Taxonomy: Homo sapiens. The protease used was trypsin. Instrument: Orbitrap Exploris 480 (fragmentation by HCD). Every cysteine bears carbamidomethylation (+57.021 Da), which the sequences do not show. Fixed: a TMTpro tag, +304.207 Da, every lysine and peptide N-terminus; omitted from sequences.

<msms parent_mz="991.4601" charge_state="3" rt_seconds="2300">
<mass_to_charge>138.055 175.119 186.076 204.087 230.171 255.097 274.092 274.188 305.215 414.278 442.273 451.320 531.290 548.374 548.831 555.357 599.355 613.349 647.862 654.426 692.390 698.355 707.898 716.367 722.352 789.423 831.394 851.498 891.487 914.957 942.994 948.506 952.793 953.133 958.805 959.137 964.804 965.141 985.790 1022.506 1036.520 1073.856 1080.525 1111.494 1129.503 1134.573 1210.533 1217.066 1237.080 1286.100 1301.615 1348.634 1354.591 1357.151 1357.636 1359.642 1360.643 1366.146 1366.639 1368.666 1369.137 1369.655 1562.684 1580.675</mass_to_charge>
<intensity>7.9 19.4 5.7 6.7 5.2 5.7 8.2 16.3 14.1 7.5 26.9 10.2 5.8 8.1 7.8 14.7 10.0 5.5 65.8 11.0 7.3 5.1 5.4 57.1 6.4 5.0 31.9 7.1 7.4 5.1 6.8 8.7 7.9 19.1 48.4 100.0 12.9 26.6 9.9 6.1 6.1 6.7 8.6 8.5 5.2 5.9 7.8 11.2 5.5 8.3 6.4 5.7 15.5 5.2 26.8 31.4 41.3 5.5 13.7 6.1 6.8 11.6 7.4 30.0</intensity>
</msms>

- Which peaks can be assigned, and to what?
  175.119: y1; 274.188: y2; 531.290: y4; 716.367: y6; 831.394: y7; 1210.533: y10; 1354.591: y12; 1580.675: y14; 442.273: b1; 555.357: b2; 654.426: b3; 548.831: b7++; 613.349: b8++; 698.355: y6-H2O; 1562.684: y14-H2O; 1217.066: y22-H3PO4++; 647.862: b9-H3PO4++; 789.423: b12-H3PO4++; 1022.506: b16-H3PO4++; 414.278: a1; 958.805: precursor-H3PO4+++; 985.790: precursor-NH3+++; 305.215: tag ion; 959.137: precursor-H3PO4+++ iso1

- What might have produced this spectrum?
  HLVTQGRES[+79.9663]PEGSYTDDANQEVR, confident

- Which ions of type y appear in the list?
  y1, y2, y4, y6, y7, y10, y12 and y14.

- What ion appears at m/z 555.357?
  Assignment for m/z 555.357: b2, i.e. the first 2 residues (HL), charge 1+.